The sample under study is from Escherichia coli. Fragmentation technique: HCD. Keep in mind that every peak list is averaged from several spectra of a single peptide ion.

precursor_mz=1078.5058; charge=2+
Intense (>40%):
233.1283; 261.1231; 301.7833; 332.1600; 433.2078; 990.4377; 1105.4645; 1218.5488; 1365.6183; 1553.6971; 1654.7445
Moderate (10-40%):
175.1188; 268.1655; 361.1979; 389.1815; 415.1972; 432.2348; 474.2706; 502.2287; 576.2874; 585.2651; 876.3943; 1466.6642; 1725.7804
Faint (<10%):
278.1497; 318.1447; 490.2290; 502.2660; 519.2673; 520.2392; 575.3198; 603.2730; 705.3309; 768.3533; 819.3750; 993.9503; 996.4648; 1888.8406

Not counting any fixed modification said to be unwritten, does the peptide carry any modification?
No modification to report.

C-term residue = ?
The residue is arginine (R).

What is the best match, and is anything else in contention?
1. GIPYATSTFLDNGNEGSAWR	very high, 99%

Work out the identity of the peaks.
175.1188: y1; 233.1283: internal-PY-CO; 261.1231: internal-PY; 268.1655: b3; 332.1600: internal-PYA; 361.1979: y2; 432.2348: y3; 433.2078: internal-PYAT; 474.2706: a5; 490.2290: internal-FLDN; 502.2660: b5; 519.2673: y4; 520.2392: internal-PYATS; 576.2874: y5; 705.3309: y6; 768.3533: y14-H2O^2; 819.3750: y7; 876.3943: y8; 990.4377: y9; 1105.4645: y10; 1218.5488: y11; 1365.6183: y12; 1466.6642: y13; 1553.6971: y14; 1654.7445: y15; 1725.7804: y16; 1888.8406: y17

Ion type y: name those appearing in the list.
y1, y2, y3, y4, y5, y6, y7, y8, y9, y10, y11, y12, y13, y14, y15, y16 and y17.